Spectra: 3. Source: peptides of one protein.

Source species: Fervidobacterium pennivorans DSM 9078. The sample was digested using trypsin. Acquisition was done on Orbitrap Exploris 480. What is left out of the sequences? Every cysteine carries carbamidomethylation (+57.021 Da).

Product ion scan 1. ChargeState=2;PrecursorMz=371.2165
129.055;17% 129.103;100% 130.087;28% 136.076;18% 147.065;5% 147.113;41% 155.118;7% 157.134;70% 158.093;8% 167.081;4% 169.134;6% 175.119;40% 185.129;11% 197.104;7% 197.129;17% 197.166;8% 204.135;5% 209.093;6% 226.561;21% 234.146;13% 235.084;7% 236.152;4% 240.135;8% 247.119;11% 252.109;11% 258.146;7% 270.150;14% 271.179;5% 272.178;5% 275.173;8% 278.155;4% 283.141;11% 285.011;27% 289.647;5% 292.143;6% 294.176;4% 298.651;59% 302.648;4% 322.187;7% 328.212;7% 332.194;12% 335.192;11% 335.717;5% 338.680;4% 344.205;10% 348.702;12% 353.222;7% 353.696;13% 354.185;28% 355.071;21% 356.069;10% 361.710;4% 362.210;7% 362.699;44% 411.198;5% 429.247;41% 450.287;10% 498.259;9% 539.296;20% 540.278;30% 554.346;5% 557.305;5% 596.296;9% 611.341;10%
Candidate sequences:
- AIQPGQK [0.99]
Annotation: 129.103 y1-H2O, 130.087 y1-NH3, 147.113 y1, 157.134 a2, 185.129 b2, 258.146 y2-NH3, 275.173 y2, 283.141 QPG internal, 332.194 y3, 362.210 p-H2O^2, 362.699 p-NH3^2, 411.198 QPGQ internal, 429.247 y4, 540.278 y5-NH3, 557.305 y5

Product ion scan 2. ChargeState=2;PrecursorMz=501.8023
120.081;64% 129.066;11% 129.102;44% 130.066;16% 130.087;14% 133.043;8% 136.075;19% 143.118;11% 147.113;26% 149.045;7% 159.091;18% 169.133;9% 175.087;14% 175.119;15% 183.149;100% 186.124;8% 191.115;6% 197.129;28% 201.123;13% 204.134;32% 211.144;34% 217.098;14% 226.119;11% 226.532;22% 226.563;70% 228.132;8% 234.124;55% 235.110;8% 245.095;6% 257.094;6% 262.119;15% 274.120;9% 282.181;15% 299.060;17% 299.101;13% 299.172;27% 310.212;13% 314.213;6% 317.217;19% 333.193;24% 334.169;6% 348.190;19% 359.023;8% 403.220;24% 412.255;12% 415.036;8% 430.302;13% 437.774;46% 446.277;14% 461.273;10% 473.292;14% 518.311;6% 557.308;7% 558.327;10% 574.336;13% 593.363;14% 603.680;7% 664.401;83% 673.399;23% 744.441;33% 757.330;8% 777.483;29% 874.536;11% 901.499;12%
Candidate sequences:
- GAPIAYLLGK [0.99]
Annotation: 129.066 b2, 129.102 y1-H2O, 130.087 y1-NH3, 136.075 imm Y, 147.113 y1, 186.124 y2-H2O, 204.134 y2, 226.119 b3, 282.181 API internal, 317.217 y3, 348.190 IAY internal, 430.302 y4, 437.774 y8^2, 461.273 IAYL internal, 473.292 y9^2, 558.327 PIAYL internal, 593.363 y5, 664.401 y6, 777.483 y7, 874.536 y8

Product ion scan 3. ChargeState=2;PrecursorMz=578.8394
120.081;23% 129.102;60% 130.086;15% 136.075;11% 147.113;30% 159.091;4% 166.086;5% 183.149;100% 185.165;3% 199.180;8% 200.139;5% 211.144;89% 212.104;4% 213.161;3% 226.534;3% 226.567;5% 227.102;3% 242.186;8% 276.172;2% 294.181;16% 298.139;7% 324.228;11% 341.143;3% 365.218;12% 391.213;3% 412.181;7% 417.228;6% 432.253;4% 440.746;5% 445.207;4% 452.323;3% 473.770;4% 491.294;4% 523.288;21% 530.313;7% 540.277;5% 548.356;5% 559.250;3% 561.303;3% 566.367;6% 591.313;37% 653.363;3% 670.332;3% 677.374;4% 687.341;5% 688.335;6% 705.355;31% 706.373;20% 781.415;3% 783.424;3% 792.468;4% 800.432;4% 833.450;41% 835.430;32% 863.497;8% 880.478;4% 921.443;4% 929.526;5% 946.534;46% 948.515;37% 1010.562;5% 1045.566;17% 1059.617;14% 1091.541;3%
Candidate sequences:
- PLIKNPEAFK [0.99]
Annotation: 120.081 imm F, 129.102 y1-H2O, 130.086 y1-NH3, 147.113 y1, 183.149 a2, 211.144 b2, 212.104 NP internal, 227.102 PE internal, 242.186 IK internal, 276.172 y2-H2O, 294.181 y2, 298.139 PEA internal, 324.228 b3, 341.143 NPE internal, 365.218 y3, 412.181 NPEA internal, 417.228 y7^2, 432.253 b8^2, 445.207 PEAF internal, 452.323 b4, 473.770 y8^2, 530.313 y9^2, 548.356 b5-H2O, 566.367 b5, 591.313 y5, 687.341 y6-H2O, 688.335 y6-NH3, 705.355 y6, 833.450 y7, 863.497 b8, 946.534 y8, 1010.562 b9, 1059.617 y9

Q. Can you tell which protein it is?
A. Adenine phosphoribosyltransferase (apt, H9UDI3).

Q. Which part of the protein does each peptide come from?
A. PLIKNPEAFK (25-34), GAPIAYLLGK (63-72), AIQPGQK (107-113).

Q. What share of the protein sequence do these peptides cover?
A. A total of 27 of 170 residues (16%).